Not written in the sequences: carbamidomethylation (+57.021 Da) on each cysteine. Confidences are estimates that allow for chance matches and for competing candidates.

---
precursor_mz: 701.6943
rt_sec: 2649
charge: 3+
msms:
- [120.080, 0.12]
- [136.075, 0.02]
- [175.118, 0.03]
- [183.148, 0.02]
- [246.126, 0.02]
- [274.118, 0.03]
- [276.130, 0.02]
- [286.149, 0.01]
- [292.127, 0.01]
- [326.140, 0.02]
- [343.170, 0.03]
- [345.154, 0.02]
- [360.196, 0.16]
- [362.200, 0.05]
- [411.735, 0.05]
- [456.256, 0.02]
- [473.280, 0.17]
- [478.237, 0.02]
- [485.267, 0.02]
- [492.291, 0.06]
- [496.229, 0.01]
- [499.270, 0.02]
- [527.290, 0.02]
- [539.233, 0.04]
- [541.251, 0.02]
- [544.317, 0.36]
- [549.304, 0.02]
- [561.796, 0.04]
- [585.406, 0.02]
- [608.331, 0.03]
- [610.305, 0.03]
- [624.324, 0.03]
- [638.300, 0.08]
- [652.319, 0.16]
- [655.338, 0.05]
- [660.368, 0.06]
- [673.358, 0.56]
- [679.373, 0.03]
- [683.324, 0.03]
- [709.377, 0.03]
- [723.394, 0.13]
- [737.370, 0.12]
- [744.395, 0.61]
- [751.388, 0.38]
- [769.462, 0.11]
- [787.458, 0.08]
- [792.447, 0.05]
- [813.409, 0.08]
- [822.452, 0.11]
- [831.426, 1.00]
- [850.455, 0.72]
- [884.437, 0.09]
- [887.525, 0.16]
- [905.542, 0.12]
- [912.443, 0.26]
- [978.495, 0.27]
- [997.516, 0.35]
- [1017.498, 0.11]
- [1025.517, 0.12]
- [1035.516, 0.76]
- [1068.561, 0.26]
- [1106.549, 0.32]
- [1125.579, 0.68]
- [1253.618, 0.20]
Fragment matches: {"831.426": "y8", "1035.516": "y10", "850.455": "b8", "1125.579": "b11", "744.395": "y7", "673.358": "y6", "751.388": "b7", "544.317": "y5", "997.516": "b9", "1106.549": "y11", "978.495": "y9", "1068.561": "b10", "1253.618": "y12", "473.280": "y4", "652.319": "b6", "360.196": "y3", "723.394": "a7", "120.080": "imm. F", "1017.498": "y10-H2O", "813.409": "y8-H2O", "492.291": "b5", "175.118": "y1", "343.170": "y3-NH3", "624.324": "a6", "274.118": "internal-GFS-H2O", "499.270": "b9++", "527.290": "y5-NH3", "456.256": "y4-NH3", "276.130": "internal-FAG", "292.127": "internal-GFS", "286.149": "y2-NH3", "496.229": "internal-HCVV"}
Peptide candidates:
1) LGALHCVVFAGFSAEALGQR 99%
PTMs: only the fixed ones
Matched intensity: 80%
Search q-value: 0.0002
Residues whose order the peaks leave open: L1-H5, G18-Q19

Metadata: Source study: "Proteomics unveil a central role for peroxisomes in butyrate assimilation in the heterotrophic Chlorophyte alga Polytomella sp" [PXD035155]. Species sampled: Polytomella sp. SAG 198.80. Experimental condition: strain: SAG 198.80; material: cells; medium: HAP medium with acetate (1 gC/L); time: exponential growth phase. Protease for the digest: trypsin. Instrument for these spectra: Q Exactive HF.